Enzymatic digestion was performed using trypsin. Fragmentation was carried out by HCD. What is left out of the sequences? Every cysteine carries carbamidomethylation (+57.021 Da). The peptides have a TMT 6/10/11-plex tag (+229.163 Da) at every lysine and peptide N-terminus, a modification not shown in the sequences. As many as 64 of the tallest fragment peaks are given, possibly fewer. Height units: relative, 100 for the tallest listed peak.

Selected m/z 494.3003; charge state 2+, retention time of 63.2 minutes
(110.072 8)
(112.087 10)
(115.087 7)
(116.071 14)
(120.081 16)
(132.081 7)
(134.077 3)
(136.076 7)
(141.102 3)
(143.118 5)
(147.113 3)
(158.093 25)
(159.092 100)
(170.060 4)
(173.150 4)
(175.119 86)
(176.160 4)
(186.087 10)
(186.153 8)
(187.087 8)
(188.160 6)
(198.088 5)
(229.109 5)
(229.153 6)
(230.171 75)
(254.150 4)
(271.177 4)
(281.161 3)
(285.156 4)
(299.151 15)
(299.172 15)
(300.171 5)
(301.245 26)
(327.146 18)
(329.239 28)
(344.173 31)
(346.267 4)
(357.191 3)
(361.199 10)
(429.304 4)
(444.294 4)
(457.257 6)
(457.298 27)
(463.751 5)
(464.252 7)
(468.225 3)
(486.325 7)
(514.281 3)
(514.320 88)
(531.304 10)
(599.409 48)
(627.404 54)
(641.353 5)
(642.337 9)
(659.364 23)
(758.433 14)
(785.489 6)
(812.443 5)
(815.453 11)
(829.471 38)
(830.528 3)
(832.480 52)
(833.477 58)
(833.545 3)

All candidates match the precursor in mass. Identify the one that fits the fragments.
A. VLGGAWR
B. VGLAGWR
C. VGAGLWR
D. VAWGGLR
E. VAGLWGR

Best fit: C
Per candidate, the matched b and y ions number 5 for A, 5 for B, 8 for C, 3 for D and 5 for E.

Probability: 95%
Peak assignments: imm R-17 (112.087), y1-17 (158.093), imm W (159.092), y1 (175.119), int. GAG (186.087), cleaved tag (230.171), int. GAGL (299.172), int. LW (300.171), a1 (301.245), b1 (329.239), y2-17 (344.173), int. GLW (357.191), y2 (361.199), a3 (429.304), y3-17 (457.257), b3 (457.298), a4 (486.325), y4-17 (514.281), b4 (514.320), y4 (531.304), a5 (599.409), b5 (627.404), y6-17 (642.337), y6 (659.364)